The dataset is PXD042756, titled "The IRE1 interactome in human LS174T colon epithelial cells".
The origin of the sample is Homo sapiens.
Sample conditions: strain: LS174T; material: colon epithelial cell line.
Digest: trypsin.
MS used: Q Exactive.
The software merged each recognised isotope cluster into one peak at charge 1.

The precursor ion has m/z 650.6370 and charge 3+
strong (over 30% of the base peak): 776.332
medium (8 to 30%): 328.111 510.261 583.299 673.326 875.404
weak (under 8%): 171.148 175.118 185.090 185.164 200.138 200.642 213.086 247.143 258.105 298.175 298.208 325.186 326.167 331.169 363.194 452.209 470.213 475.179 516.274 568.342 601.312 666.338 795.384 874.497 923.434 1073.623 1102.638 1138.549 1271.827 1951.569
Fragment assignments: y6+ 776.332, y5+ 673.326, y7+ 875.404, int(PDD) 328.111, y4+ 510.261, b6-H2O+ 583.299, b8-H2O+ 795.384, b6+ 601.312, y3+ 363.194, int(PDDF) 475.179, y1+ 175.118, b2-H2O+ 213.086, b3-H2O+ 326.167, b5-H2O+ 470.213, int(SLP) 298.175, int(FV) 247.143
Leading candidate: ETLGSLPDDFVCYFTSR
Match confidence: 90%
Competing matches: none
Calculated monoisotopic mass: 1948.8877 Da; Mass error: +0.8 ppm; Share of listed intensity explained: 76%; Bond coverage: 7 of 16; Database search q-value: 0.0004; Protein's organism: Homo sapiens; Order not shown by the fragments: E1-L6, P7-F10, T15-S16